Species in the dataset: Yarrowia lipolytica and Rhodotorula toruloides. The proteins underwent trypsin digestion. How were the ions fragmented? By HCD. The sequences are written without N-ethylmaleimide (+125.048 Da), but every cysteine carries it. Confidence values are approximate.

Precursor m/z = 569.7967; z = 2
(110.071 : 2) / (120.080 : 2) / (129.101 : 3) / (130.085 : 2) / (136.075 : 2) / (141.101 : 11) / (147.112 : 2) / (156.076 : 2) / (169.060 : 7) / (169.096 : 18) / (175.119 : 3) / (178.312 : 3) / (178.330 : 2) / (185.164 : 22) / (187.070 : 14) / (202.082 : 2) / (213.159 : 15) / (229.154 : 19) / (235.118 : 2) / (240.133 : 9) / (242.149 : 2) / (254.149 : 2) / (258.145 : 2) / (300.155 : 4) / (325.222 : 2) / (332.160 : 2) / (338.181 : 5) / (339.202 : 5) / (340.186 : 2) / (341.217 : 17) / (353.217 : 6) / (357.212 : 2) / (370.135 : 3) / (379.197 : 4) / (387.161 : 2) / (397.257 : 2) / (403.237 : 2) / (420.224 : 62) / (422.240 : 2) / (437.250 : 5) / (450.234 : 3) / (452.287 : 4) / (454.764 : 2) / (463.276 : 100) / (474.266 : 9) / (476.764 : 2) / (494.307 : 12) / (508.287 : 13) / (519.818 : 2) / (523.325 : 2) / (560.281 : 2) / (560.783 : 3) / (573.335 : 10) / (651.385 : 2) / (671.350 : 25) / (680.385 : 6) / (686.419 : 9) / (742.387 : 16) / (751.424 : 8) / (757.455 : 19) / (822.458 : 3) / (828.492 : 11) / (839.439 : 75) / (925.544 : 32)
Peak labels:
| m/z | ion |
|---|---|
| 175.119 | y(1) |
| 338.181 | y(2) |
| 437.250 | y(3) |
| 508.287 | y(4) |
| 671.350 | y(5) |
| 742.387 | y(6) |
| 839.439 | y(7) |
| 420.224 | y(7)++ |
| 476.764 | y(8)++ |
| 187.070 | b(2) |
| 300.155 | b(3) |
| 169.060 | b(2)-H2O |
| 379.197 | b(4)-H2O |
| 450.234 | b(5)-H2O |
| 332.160 | internal PAY |
| 339.202 | internal GLPA |
| 136.075 | Y immonium |
Best match: EGLPAYAVYR
Assignment confidence: 0.99
PTMs: none | Chemical formula: C53H79N13O15 | Mass error: -2.6 ppm | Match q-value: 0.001 | Precursor neutral mass: 1137.579 Da
Apparently also in the isolation window: VLPAALVAQQK (2+), giving y(1) 147.112, b(2) 213.159, b(5) 452.287, y(4) 474.266, y(5) 573.335, y(6) 686.419, y(7) 757.455, y(8) 828.492, y(9) 925.544